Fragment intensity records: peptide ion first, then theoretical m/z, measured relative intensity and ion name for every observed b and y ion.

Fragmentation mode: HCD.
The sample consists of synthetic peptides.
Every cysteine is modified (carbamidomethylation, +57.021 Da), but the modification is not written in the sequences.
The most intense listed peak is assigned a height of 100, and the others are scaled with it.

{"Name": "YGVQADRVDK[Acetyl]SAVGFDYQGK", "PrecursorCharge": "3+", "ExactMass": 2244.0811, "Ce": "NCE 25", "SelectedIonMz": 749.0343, "peaks": [[147.113,4,"y1"],[204.134,4,"y2"],[221.092,7,"b2"],[320.160,4,"b3"],[457.224,4,"y8^2+"],[495.256,5,"y4"],[587.796,17,"b10^2+"],[610.283,7,"y5"],[631.312,25,"b11^2+"],[666.831,25,"b12^2+"],[716.365,16,"b13^2+"],[757.352,14,"y6"],[814.373,100,"y7"],[863.923,7,"y15^2+"],[899.442,30,"y16^2+"],[913.441,57,"y8"],[963.471,48,"y17^2+"],[984.479,34,"y9"],[1013.005,8,"y18^2+"],[1041.516,54,"y19^2+"],[1071.510,17,"y10"],[1332.654,7,"b12"]]}

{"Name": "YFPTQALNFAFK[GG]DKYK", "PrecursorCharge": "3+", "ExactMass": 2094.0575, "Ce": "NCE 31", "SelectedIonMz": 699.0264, "peaks": [[147.113,5,"y1"],[310.176,7,"y2"],[311.139,19,"b2"],[438.271,7,"y3"],[471.756,3,"y6^2+"],[507.274,2,"y7^2+"],[553.298,7,"y4"],[580.809,3,"y8^2+"],[637.830,4,"y9^2+"],[694.372,7,"y10^2+"],[729.891,15,"y11^2+"],[793.920,23,"y12^2+"],[795.436,11,"y5"],[844.444,31,"y13^2+"],[892.970,100,"y14^2+"],[942.504,16,"y6"],[966.504,4,"y15^2+"],[1013.541,13,"y7"],[1160.610,7,"y8"],[1274.653,12,"y9"],[1387.737,5,"y10"],[1458.774,4,"y11"]]}

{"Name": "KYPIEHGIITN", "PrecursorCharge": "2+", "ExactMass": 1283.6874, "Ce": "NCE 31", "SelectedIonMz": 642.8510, "peaks": [[133.061,37,"y1"],[234.108,58,"y2"],[292.166,37,"b2"],[347.193,6,"y3"],[384.706,6,"b6^2+"],[413.216,47,"b7^2+"],[469.758,35,"b8^2+"],[526.300,16,"b9^2+"],[576.824,10,"b10^2+"],[631.345,6,"b5"],[654.357,18,"y6"],[768.404,10,"b6"],[783.400,6,"y7"],[825.425,16,"b7"],[938.509,44,"b8"],[993.536,100,"y9"],[1051.594,29,"b9"],[1152.641,3,"b10"],[1156.600,16,"y10"]]}

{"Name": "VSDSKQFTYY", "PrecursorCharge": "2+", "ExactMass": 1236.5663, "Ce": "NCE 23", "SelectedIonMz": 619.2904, "peaks": [[182.081,90,"y1"],[187.108,41,"b2"],[302.135,7,"b3"],[345.145,100,"y2"],[389.167,8,"b4"],[446.192,11,"y3"],[447.222,20,"b8^2+"],[517.262,7,"b5"],[526.240,3,"y8^2+"],[528.753,30,"b9^2+"],[569.756,8,"y9^2+"],[593.261,4,"y4"],[645.320,9,"b6"],[721.319,3,"y5"],[792.389,20,"b7"],[849.414,9,"y6"],[893.436,80,"b8"],[936.446,12,"y7"],[1051.473,41,"y8"],[1056.500,52,"b9"],[1138.505,32,"y9"]]}

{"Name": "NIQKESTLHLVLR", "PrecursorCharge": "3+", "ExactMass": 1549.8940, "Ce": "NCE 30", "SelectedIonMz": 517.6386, "peaks": [[175.119,23,"y1"],[228.134,39,"b2"],[288.203,14,"y2"],[319.211,90,"y5^2+"],[356.193,13,"b3"],[375.753,9,"y6^2+"],[387.271,52,"y3"],[426.277,5,"y7^2+"],[469.793,21,"y8^2+"],[500.355,100,"y4"],[526.280,22,"b9^2+"],[534.314,36,"y9^2+"],[582.822,5,"b10^2+"],[598.362,71,"y10^2+"],[613.330,4,"b5"],[632.356,3,"b11^2+"],[637.414,47,"y5"],[662.391,47,"y11^2+"],[700.362,1,"b6"],[718.933,4,"y12^2+"],[750.498,8,"y6"],[801.410,5,"b7"],[851.546,5,"y7"],[914.494,8,"b8"],[938.578,13,"y8"],[1067.621,13,"y9"]]}